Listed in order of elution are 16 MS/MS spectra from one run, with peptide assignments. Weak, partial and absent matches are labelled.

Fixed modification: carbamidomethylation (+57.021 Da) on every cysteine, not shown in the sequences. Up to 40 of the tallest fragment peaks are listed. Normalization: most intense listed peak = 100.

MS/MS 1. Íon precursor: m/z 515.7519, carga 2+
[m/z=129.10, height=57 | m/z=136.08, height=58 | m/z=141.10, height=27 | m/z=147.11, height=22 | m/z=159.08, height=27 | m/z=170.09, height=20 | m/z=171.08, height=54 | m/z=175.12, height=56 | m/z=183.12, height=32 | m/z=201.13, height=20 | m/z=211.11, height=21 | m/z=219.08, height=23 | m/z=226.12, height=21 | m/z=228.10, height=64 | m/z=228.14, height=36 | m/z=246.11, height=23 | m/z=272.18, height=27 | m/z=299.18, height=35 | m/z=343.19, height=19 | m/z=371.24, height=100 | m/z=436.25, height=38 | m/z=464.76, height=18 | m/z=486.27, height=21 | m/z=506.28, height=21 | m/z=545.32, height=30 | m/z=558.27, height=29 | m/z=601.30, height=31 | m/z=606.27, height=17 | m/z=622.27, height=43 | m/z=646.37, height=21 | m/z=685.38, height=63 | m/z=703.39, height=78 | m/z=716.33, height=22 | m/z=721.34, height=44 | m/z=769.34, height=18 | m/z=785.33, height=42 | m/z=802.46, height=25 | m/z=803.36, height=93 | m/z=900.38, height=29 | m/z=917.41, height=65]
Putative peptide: INSDDDPVR - 99%
Modifications: none; Molecular formula: C41H67N13O18; Matched intensity: 32%; Bond coverage: 7 of 8
Annotation:
ion	m/z
y1+	175.12
y3+	371.24
y4+	486.27
y5+	601.30
y6+	716.33
y7+	803.36
y8+	917.41
b2+	228.14
y8-NH3+	900.38
b2-NH3+	211.11

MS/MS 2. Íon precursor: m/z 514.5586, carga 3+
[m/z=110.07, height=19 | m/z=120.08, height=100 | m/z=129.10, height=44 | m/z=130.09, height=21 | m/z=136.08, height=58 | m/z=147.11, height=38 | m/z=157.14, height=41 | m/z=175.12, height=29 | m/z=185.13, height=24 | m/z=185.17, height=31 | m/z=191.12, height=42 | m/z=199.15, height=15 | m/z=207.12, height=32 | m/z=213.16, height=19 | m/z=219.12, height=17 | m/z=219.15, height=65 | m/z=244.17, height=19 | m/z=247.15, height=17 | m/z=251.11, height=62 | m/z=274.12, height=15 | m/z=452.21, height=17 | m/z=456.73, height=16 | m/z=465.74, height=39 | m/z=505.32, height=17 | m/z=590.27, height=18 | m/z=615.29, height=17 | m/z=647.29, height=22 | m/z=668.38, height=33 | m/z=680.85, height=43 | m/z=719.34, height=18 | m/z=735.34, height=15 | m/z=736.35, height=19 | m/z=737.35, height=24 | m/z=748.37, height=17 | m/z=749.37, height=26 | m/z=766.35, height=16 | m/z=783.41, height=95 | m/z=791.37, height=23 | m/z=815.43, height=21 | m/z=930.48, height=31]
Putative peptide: M[+15.9949]TNFEHDESIM[+15.9949]R - 90%
Modifications: oxidation on M1 and oxidation on M11; Molecular formula: C62H96N18O24S2; Matched intensity: 16%; Bond coverage: 4 of 11
Annotation:
ion	m/z
y1+	175.12
y6+	766.35
y7++	452.21
y10++	647.29
immonium H	110.07
immonium F	120.08

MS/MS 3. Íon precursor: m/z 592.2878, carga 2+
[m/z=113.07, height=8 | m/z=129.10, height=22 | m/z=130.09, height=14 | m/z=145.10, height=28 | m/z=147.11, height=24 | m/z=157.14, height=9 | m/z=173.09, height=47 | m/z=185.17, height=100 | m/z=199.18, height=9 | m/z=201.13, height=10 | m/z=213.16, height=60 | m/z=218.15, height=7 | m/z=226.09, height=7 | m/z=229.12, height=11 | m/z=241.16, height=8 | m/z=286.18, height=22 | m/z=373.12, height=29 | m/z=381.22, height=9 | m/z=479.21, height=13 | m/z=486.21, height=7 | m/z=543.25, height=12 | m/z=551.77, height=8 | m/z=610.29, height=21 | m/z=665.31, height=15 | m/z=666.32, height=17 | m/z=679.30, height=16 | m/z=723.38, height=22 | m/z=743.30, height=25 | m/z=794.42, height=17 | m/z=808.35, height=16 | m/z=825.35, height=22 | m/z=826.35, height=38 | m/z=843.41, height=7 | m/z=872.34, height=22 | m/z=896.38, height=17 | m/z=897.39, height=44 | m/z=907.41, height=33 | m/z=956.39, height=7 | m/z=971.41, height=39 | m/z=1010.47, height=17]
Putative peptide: VIVEGM[+15.9949]NM[+15.9949]MK - 35%; VIVEGM[+15.9949]NMM[+15.9949]K - 35%; VIVEGMNM[+15.9949]M[+15.9949]K - 20%
The doubt is over which residue is modified.
Annotation (first sequence):
ion	m/z
y1+	147.11
y6+	743.30
y7+	872.34
y8+	971.41
y8++	486.21
b2+	213.16
y1-H2O+	129.10
y1-NH3+	130.09
y6-CH4SO+	679.30
y7-CH4SO+	808.35
y8-CH4SO+	907.41
a2+	185.17
Probably co-isolated: TALACSVCGSR (2+, m/z 591.28): b2+ 173.09, b3+ 286.18, y4+ 479.21, y6+ 665.31, y7+ 825.35, y8+ 896.38

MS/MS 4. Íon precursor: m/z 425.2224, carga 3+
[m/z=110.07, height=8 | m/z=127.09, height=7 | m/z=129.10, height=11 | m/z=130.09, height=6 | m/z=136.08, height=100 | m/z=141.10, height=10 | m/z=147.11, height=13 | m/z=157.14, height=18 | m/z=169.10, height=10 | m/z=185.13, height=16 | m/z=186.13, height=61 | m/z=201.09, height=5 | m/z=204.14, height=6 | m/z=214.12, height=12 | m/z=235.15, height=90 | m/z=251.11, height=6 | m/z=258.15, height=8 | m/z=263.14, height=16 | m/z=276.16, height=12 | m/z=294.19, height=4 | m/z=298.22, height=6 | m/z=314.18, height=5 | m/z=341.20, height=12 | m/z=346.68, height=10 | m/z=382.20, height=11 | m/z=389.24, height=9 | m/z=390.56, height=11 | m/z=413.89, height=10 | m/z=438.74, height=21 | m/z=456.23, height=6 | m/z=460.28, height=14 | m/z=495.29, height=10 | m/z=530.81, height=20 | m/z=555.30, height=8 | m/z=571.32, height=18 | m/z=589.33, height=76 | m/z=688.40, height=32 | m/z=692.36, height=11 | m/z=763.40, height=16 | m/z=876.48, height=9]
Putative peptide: LTEDKETFYK - 60%; IDQREDQLEK - 10%; anything else - 30%
The fragments do not clearly separate these candidates.
Annotation (first sequence):
ion	m/z
y1+	147.11
y1-NH3+	130.09
immonium Y	136.08

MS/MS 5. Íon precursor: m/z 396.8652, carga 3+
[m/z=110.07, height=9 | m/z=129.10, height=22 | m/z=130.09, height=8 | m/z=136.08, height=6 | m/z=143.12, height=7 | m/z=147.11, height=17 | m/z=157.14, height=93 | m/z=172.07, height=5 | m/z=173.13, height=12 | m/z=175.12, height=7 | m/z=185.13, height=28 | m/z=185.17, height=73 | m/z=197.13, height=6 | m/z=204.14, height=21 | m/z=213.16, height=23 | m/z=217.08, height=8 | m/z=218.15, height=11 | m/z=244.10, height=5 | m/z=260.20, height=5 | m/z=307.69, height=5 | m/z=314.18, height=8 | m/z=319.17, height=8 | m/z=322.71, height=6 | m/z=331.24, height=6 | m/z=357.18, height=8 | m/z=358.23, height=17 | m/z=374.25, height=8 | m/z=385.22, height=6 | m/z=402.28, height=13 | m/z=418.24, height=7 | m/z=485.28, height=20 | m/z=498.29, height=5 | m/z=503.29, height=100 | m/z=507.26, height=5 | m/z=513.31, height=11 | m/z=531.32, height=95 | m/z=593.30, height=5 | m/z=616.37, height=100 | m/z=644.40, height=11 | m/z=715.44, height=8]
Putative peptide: IDEQDYHIR - 60%; anything else - 40%
Annotation:
ion	m/z
y1+	175.12
immonium H	110.07
immonium Y	136.08

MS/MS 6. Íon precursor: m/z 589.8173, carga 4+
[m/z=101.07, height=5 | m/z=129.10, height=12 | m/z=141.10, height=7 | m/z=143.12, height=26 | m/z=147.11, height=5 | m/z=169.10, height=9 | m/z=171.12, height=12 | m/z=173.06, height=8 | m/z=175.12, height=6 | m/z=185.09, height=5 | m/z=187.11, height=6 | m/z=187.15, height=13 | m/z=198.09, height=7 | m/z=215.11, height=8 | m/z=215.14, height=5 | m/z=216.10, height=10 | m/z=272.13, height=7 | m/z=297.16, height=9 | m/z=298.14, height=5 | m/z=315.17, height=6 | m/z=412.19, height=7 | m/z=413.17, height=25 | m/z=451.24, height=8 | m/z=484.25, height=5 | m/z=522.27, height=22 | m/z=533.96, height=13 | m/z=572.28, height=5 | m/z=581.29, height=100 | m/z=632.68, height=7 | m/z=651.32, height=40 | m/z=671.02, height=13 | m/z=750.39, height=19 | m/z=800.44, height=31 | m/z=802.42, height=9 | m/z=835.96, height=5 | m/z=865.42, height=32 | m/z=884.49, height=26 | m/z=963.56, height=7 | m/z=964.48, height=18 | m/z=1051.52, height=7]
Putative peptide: SPVSQNKVESGAEKLPWTVGDK - 60%; anything else - 40%
Annotation:
ion	m/z
y1+	147.11
y7+	802.42
b2+	185.09

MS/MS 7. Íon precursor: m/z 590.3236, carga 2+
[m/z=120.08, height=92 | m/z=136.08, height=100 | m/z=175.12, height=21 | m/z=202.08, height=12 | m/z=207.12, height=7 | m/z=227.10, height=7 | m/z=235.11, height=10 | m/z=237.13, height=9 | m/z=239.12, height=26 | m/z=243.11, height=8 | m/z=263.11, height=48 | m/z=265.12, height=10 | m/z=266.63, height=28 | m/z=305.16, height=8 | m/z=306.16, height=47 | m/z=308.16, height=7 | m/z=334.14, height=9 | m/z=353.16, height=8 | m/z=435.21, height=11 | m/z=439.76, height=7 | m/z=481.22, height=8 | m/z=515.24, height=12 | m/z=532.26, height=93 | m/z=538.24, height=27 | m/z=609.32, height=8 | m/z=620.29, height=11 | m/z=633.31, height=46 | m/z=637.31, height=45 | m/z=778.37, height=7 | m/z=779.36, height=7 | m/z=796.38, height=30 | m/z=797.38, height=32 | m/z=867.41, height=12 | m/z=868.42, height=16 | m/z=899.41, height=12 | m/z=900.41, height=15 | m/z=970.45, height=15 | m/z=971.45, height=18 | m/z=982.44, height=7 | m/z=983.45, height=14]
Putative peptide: VDSPTYLGLSK - 60%; anything else - 40%
Annotation:
ion	m/z
y8++	439.76
y10-NH3++	532.26
immonium Y	136.08

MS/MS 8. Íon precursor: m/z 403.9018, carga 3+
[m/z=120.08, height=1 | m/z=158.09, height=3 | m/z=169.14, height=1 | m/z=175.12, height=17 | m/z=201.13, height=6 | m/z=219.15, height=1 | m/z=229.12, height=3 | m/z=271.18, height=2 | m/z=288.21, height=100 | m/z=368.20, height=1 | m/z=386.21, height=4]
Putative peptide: VFPVVENLHR - 60%; anything else - 40%
Annotation:
ion	m/z
y1+	175.12
y1-NH3+	158.09
a2+	219.15
immonium F	120.08

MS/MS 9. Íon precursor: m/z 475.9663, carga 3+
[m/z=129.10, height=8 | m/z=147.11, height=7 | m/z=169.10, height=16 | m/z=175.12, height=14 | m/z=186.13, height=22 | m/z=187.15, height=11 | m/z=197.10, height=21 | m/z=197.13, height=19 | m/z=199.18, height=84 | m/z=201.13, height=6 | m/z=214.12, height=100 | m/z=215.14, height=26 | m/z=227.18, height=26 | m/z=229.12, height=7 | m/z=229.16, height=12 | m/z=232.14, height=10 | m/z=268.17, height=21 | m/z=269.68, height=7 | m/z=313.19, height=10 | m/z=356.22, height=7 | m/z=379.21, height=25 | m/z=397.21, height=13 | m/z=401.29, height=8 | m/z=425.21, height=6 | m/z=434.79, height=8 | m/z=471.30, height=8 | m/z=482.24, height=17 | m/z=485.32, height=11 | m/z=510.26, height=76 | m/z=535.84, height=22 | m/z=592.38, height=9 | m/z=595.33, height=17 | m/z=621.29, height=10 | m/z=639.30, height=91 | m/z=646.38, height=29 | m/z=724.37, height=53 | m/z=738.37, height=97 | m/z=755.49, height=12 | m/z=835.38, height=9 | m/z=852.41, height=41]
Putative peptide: EILTTLGVKPQVK - 90%
Modifications: none; Molecular formula: C65H116N16O19; Matched intensity: 13%; Bond coverage: 7 of 12
Annotation:
ion	m/z
y1+	147.11
y4+	471.30
y7+	755.49
y8++	434.79
y9++	485.32
y10++	535.84
y11++	592.38
b3+	356.22
y1-H2O+	129.10
y2-NH3+	229.16
a2+	215.14
Probably co-isolated: VNVEMFGR (2+, m/z 476.25): y1+ 175.12, b2+ 214.12, y2+ 232.14, b3+ 313.19, y3+ 379.21, y4+ 510.26, y5+ 639.30, y6+ 738.37, y7+ 852.41

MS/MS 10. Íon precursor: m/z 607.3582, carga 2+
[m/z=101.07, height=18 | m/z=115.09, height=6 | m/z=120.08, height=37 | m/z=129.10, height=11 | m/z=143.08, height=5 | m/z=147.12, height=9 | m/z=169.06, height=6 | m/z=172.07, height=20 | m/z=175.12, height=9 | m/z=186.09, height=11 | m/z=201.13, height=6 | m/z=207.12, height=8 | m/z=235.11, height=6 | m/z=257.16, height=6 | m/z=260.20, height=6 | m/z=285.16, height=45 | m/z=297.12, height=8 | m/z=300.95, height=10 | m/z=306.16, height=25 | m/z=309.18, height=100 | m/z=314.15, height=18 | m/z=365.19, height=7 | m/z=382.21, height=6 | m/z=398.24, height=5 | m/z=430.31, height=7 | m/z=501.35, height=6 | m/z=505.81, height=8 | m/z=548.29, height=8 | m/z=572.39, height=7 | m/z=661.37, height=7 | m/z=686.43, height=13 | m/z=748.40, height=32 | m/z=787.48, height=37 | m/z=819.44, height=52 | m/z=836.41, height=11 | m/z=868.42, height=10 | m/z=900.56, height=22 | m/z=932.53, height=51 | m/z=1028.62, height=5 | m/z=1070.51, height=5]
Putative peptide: ANQLTNAAGLLK - 99%
Modifications: none; Molecular formula: C52H92N16O17; Matched intensity: 28%; Bond coverage: 8 of 11
Annotation:
ion	m/z
y1+	147.12
y2+	260.20
y4+	430.31
y5+	501.35
y7+	686.43
y8+	787.48
y9+	900.56
y10+	1028.62
b2+	186.09
b3+	314.15
y1-H2O+	129.10
y10-H2O++	505.81
b2-NH3+	169.06
b3-NH3+	297.12
immonium Q	101.07

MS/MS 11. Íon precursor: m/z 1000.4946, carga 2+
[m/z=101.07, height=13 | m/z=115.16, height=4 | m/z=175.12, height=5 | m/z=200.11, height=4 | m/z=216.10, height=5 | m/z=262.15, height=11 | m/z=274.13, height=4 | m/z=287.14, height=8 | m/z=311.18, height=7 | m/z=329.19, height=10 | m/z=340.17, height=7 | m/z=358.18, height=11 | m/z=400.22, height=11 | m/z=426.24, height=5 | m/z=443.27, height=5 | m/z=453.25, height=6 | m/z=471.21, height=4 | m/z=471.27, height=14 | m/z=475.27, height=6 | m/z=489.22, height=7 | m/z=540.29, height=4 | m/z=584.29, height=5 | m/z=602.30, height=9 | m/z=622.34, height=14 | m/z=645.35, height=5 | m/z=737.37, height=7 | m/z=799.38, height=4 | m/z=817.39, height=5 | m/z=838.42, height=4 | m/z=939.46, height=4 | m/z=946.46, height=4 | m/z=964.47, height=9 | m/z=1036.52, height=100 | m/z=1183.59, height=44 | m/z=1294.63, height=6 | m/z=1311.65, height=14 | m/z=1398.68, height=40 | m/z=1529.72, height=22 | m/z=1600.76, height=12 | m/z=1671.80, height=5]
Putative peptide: LSQAAMSQFPTTDFNVSR - 99%
Modifications: none; Molecular formula: C86H134N24O29S; Matched intensity: 88%; Bond coverage: 14 of 17
Annotation:
ion	m/z
y1+	175.12
y2+	262.15
y4+	475.27
y5+	622.34
y6+	737.37
y7+	838.42
y8+	939.46
y9+	1036.52
y10+	1183.59
y11+	1311.65
y12+	1398.68
y13+	1529.72
y14+	1600.76
y15+	1671.80
b3+	329.19
b4+	400.22
b6+	602.30
b8+	817.39
b9+	964.47
y11-NH3+	1294.63
b3-H2O+	311.18
b5-H2O+	453.25
b6-H2O+	584.29
b8-H2O+	799.38
b9-H2O+	946.46
int QA	200.11
int SQ	216.10
int AAM	274.13
int SQA	287.14
int SQAA	358.18
immonium Q	101.07

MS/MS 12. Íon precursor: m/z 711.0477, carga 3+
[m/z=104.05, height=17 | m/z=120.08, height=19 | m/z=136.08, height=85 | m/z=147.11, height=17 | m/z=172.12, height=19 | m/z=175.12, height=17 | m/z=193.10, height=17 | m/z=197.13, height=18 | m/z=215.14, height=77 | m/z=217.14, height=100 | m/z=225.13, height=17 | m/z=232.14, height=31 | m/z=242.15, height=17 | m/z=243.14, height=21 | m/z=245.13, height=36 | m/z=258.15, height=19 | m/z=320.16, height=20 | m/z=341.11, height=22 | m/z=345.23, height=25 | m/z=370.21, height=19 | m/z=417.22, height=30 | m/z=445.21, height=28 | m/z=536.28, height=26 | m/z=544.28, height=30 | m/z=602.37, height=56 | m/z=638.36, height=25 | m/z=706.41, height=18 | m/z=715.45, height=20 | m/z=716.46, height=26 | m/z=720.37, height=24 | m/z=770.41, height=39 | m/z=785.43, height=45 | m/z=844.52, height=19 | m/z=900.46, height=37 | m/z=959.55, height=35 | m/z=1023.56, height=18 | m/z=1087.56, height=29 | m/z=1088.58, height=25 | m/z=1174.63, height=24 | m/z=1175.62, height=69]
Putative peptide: EIGYVIQQIGLM[+15.9949]PHM[+15.9949]TIR - 90%
Modifications: oxidation on M12 and oxidation on M15; Molecular formula: C94H155N25O27S2; Matched intensity: 41%; Bond coverage: 5 of 17
Annotation:
ion	m/z
y1+	175.12
y6+	770.41
y9+	1087.56
y9++	544.28
y13++	785.43
b2+	243.14
y6-CH4SO+	706.41
y9-CH4SO+	1023.56
y12-NH3++	720.37
b2-H2O+	225.13
b4-H2O+	445.21
a2+	215.14
int GYV	320.16
int IQQ	370.21
immonium M	104.05
immonium Y	136.08

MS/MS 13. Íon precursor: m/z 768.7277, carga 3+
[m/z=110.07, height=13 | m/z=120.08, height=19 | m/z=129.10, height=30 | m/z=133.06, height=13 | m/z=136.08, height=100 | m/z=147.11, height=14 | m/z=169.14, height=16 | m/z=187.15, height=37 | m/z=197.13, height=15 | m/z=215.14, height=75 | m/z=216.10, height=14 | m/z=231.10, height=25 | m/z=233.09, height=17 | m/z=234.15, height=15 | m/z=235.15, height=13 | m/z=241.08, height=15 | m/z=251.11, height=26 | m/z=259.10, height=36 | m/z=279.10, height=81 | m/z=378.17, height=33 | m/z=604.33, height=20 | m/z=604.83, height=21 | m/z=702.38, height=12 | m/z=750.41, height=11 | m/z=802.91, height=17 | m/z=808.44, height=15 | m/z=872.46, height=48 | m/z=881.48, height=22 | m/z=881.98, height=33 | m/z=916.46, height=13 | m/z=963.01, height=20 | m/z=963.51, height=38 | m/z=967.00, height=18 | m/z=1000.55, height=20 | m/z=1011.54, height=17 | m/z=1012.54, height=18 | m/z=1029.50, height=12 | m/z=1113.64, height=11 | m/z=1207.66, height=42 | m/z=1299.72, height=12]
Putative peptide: EEITNLPLHVYFDKETELGG - 90%
Modifications: none; Molecular formula: C104H158N24O35; Matched intensity: 25%; Bond coverage: 4 of 19
Annotation:
ion	m/z
y2+	133.06
y14++	802.91
y17++	967.00
b2+	259.10
b2-H2O+	241.08
a2+	231.10
immonium H	110.07
immonium F	120.08
immonium Y	136.08

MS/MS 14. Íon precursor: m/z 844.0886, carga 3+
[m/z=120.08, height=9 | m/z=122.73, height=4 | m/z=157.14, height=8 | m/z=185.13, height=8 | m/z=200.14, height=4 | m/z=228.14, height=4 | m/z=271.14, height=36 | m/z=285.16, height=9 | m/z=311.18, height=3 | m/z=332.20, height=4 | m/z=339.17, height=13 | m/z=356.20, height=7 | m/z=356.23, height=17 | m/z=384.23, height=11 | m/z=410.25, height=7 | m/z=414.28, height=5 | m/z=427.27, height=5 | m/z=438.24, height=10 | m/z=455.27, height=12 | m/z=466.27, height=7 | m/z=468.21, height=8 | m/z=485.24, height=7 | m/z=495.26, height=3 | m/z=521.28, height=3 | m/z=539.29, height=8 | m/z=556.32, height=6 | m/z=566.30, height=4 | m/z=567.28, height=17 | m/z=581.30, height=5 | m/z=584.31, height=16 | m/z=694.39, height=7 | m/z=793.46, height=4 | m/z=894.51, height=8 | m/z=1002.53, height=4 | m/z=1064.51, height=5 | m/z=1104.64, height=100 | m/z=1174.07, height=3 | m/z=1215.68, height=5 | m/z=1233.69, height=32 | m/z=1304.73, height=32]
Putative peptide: AIFAGGCFWCMVKPFDTQPGIK - 60%; anything else - 40%
Annotation:
ion	m/z
y4+	414.28
y9+	1002.53
y18++	1064.51
b2+	185.13
b3+	332.20
a2+	157.14
immonium F	120.08
Probably co-isolated: VGNLAEPITVLDFATK (2+, m/z 844.48): b3+ 271.14, b4+ 384.23, b5+ 455.27, y4+ 466.27, y5+ 581.30, b6+ 584.31, y6+ 694.39, y7+ 793.46, y8+ 894.51, y10+ 1104.64, y11+ 1233.69, y12+ 1304.73

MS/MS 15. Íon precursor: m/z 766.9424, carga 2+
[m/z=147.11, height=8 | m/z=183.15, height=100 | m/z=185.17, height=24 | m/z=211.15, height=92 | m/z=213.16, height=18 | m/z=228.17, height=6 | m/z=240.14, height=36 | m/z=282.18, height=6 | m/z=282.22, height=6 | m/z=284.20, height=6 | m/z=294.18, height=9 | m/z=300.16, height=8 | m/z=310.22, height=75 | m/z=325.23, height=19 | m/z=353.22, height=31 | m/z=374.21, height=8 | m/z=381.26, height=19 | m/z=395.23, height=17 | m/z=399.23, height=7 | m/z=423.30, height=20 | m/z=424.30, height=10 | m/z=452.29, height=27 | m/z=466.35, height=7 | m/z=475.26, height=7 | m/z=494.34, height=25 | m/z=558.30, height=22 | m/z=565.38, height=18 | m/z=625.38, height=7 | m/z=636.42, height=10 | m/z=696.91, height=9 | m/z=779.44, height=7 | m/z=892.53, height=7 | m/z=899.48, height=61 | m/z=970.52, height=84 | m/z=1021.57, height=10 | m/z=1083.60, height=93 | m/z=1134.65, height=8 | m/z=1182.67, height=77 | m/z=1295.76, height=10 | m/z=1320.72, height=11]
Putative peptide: VLGEIELFDVASIK - 90%
Modifications: none; Molecular formula: C71H117N15O22; Matched intensity: 10%; Bond coverage: 6 of 13
Annotation:
ion	m/z
y1+	147.11
y7+	779.44
y8+	892.53
y9+	1021.57
y10+	1134.65
y12+	1320.72
b2+	213.16
b4+	399.23
a2+	185.17

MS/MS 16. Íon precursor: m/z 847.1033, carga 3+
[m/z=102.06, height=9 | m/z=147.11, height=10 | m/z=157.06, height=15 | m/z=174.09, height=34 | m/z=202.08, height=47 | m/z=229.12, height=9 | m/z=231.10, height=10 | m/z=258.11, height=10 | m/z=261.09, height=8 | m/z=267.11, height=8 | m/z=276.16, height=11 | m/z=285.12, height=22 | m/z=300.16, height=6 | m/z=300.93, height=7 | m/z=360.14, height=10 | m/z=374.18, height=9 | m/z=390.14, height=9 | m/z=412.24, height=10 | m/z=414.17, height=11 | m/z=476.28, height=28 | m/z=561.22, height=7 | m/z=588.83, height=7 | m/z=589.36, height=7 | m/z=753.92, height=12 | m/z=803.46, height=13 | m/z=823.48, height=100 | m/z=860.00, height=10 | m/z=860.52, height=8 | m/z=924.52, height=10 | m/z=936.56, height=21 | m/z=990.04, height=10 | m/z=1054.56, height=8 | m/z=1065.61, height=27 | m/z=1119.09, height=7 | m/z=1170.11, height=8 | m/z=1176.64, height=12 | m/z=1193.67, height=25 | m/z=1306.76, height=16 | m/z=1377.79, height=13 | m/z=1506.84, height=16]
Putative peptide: NSTEEMELVEALQEIPHITVEK - 99%
Modifications: none; Molecular formula: C109H179N27O40S; Matched intensity: 91%; Bond coverage: 17 of 21
Annotation:
ion	m/z
y1+	147.11
y2+	276.16
y4+	476.28
y7+	823.48
y7++	412.24
y8+	936.56
y9+	1065.61
y10+	1193.67
y11+	1306.76
y12+	1377.79
y13+	1506.84
y13++	753.92
y14++	803.46
y15++	860.00
y16++	924.52
y17++	990.04
y18++	1054.56
y19++	1119.09
b2+	202.08
b5+	561.22
y10-NH3+	1176.64
y10-NH3++	588.83
b3-H2O+	285.12
b4-H2O+	414.17
a2+	174.09
int VE	229.12
int TE	231.10
int QE	258.11
int EM	261.09
int VEA	300.16
int TEE	360.14
int MEL	374.18
int EEM	390.14
immonium E	102.06

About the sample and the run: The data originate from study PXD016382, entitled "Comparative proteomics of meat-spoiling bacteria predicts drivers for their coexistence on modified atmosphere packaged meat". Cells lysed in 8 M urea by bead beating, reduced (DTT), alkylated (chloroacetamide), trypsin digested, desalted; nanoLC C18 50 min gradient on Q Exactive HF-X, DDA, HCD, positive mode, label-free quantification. Conditions of this sample: material: bacterial cells; medium: meat simulation medium; time: exponential growth phase. The proteins were cleaved with trypsin. MS2 spectra: HCD, acquired on Q Exactive HF-X.